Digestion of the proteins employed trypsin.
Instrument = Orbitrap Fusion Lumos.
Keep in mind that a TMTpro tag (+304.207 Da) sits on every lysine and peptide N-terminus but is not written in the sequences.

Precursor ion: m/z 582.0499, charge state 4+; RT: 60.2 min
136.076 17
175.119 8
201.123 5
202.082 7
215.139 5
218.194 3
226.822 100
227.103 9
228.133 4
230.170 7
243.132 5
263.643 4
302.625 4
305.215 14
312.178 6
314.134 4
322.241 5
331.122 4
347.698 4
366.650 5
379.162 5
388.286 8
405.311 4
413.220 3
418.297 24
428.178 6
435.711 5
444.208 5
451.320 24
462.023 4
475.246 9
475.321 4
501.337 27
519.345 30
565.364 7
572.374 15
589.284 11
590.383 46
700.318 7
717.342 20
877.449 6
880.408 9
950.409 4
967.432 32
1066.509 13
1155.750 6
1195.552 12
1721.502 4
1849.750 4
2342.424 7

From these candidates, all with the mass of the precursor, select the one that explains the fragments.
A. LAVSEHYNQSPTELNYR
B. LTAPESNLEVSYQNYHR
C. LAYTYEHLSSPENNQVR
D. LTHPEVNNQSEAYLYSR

Answer B: LTAPESNLEVSYQNYHR.

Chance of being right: 0.99
Labelled peaks: y1 175.12, y2 312.18, y3 475.25, y4 589.28, y5 717.34, y6 880.41, y7 967.43, y8 1066.51, y9 1195.55, b1 418.30, b2 519.35, b3 590.38, y5-17 700.32, y7-17 950.41, b2-18 501.34, b3-18 572.37, int(SN) 202.08, int(LE-28) 215.14, int(PE) 227.10, int(NL) 228.13, int(LE) 243.13, int(PES) 314.13, int(ESN) 331.12, int(SYQ) 379.16, int(PESN) 428.18, int(ESNL) 444.21, immonium Y 136.08, whole tag 305.22